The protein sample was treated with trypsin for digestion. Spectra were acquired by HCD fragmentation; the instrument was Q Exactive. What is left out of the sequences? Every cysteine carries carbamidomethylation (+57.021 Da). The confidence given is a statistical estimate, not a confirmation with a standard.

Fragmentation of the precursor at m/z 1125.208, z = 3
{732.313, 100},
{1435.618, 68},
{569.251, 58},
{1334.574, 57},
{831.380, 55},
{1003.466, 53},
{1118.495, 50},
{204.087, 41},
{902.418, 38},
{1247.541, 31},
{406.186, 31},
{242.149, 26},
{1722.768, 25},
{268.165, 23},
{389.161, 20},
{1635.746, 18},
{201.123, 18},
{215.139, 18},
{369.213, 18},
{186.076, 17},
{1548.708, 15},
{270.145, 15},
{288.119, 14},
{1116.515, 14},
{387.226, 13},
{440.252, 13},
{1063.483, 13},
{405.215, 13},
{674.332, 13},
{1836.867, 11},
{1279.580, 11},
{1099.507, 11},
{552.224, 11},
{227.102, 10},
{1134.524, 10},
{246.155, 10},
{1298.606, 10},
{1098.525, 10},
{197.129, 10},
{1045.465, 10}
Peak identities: 197.13 int(TI-H2O), 201.12 int(LS), 215.14 int(TI), 242.15 int(LQ), 246.16 y2, 268.17 b3-H2O, 288.12 int(TAD), 369.21 b4-H2O, 387.23 b4, 389.16 y3-NH3, 405.22 int(YLQ), 406.19 y3, 440.25 b5-H2O, 552.22 y4-NH3, 569.25 y4, 674.33 b7, 732.31 y5, 831.38 y6, 902.42 y7, 1003.47 y8, 1045.47 b11-H2O, 1063.48 b11, 1116.52 b12-H2O, 1118.50 y9, 1134.52 b12, 1247.54 y10, 1279.58 b13-H2O, 1298.61 y23-NH3 2+, 1334.57 y11, 1435.62 y12, 1548.71 y13, 1635.75 y14, 1722.77 y15
Peptide: ATITADTSSNTAYLQLSSLTSEDTAVYYCAR (highly likely, 90%)
Modifications: only the fixed ones | Chemical formula: C143H225N37O55S | Calculated monoisotopic mass: 3372.5667 Da | Matched intensity: 89% | Order not shown by the fragments: A1-T4, A5-T7, S8-T11, Y13-L16, A30-R31